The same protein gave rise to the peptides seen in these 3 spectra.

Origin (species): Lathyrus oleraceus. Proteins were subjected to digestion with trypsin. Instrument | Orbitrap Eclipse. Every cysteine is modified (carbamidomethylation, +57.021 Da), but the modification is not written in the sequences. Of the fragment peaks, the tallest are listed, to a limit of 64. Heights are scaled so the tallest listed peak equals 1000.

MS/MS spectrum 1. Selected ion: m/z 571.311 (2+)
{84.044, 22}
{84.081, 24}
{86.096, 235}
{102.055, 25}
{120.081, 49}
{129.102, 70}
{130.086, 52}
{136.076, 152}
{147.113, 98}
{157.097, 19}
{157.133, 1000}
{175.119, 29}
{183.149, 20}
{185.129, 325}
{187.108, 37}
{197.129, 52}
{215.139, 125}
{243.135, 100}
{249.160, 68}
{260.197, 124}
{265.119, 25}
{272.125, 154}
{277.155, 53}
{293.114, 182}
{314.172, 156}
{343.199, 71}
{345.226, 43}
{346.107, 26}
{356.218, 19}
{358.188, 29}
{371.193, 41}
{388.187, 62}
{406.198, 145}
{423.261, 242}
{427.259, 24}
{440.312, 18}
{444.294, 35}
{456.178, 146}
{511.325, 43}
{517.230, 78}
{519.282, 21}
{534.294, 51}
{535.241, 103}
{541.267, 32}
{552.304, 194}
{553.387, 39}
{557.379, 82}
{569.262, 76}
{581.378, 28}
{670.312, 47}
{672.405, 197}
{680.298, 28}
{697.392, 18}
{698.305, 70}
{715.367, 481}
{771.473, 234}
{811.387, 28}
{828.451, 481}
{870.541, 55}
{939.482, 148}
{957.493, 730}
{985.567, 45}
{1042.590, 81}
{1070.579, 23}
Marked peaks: y1 +K at 147.113, y2 +L at 260.197, y3 +Y at 423.261, y4 +E at 552.304, y5 +Y at 715.367, y5^2 at 358.188, y6 +L at 828.451, y7 +E at 957.493, y8 +L at 1070.579, b2 +AL at 185.129, b3 +E at 314.172, b4 +L at 427.259, y1-H2O at 129.102, y1-NH3 at 130.086, y4-H2O at 534.294, y7-H2O at 939.482, a2 at 157.133, int. LE-CO at 215.139, int. LE at 243.135, int. LY-CO at 249.160, int. YE-CO at 265.119, int. LY at 277.155, int. YE at 293.114, int. LEL at 356.218, int. ELY-H2O at 388.187, int. ELY at 406.198, int. YEY at 456.178, int. LELY at 519.282, int. ELYE at 535.241, int. LYEY at 569.262, imm E-H2O at 84.044, imm K-NH3 at 84.081, imm L/I at 86.096, imm E at 102.055, imm Y at 136.076
Candidate peptides: {"ALELYEYLK": "confident, 99%"}
Apparently also in the isolation window: VGDVVDLVGLR [z=2] - b2 at 157.097, y1 at 175.119, b3 at 272.125, y3 at 345.226, b4 at 371.193, y4 at 444.294, y5 at 557.379, y6 at 672.405, y7 at 771.473, y8 at 870.541, y9 at 985.567, y10 at 1042.590

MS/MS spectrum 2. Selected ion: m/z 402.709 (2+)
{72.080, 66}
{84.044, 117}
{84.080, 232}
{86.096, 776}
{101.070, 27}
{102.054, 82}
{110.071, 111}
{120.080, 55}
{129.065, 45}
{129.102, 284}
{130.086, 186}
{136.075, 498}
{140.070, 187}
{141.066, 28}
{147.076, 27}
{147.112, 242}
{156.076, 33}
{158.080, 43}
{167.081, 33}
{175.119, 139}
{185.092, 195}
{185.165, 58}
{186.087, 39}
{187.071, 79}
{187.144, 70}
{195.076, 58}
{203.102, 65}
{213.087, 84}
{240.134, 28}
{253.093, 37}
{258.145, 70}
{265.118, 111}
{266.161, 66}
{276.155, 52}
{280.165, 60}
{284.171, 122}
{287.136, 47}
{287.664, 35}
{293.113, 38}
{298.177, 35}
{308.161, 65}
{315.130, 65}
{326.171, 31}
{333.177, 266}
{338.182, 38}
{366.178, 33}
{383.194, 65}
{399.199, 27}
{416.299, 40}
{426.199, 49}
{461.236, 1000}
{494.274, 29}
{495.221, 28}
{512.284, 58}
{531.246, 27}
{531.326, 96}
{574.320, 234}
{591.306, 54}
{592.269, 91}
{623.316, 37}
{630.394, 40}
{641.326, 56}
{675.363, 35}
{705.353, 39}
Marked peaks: y1 +K at 147.112, y2 +E at 276.155, y3 +G at 333.177, y5 +GA at 461.236, y6 +I at 574.320, y6^2 at 287.664, y7 +T at 675.363, y1-H2O at 129.102, y1-NH3 at 130.086, y2-H2O at 258.145, b2-H2O at 213.087, b3-H2O at 326.171, b4-H2O at 383.194, a1 at 102.054, a2 at 203.102, int. GA-CO at 101.070, int. GA at 129.065, int. GAG at 186.087, int. GE at 187.071, int. GAGE at 315.130, imm E-H2O at 84.044, imm K-NH3 at 84.080, imm L/I at 86.096
Candidate peptides: {"ETIGAGEK": "confident, 98%"}

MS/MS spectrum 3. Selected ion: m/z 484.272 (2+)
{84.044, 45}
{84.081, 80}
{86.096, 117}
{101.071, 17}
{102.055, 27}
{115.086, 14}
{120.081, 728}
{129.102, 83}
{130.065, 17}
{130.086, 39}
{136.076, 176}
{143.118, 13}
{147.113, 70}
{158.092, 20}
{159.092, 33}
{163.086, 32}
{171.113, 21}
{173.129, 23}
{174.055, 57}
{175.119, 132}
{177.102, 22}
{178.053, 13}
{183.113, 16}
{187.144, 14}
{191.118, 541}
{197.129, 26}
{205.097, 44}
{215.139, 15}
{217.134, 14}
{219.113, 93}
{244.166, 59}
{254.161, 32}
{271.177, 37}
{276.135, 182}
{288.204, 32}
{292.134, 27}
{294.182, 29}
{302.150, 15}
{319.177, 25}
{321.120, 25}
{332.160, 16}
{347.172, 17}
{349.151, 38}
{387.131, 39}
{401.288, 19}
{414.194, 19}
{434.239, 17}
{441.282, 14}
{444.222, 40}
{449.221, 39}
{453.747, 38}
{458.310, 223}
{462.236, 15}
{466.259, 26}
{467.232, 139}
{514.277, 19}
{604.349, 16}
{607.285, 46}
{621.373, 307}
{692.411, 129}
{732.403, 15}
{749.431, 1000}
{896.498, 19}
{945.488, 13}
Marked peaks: y1 +R at 175.119, y2 +L at 288.204, y3 +I at 401.288, y4 +G at 458.310, y5 +Y at 621.373, y6 +A at 692.411, y7 +G at 749.431, y8 +F at 896.498, b2 +AF at 219.113, b3 +G at 276.135, b4 +A at 347.172, y1-NH3 at 158.092, y2-NH3 at 271.177, y4-NH3 at 441.282, y5-NH3 at 604.349, y7-NH3 at 732.403, a2 at 191.118, a4 at 319.177, int. GI-CO at 143.118, int. GI at 171.113, int. FG-CO at 177.102, int. FG at 205.097, int. GAYG at 349.151, imm L/I at 86.096, imm F at 120.081, imm Y at 136.076
Candidate peptides: {"AFGAYGILR": "confident, 99%"}

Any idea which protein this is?
PROP1-like PPR domain-containing protein (KIW84_074136, A0A9D4ZY80, Pisum sativum).

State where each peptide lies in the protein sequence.
AFGAYGILR (553-561), ALELYEYLK (730-738), ETIGAGEK (931-938).

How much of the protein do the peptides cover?
26 of 1154 residues; coverage 2%.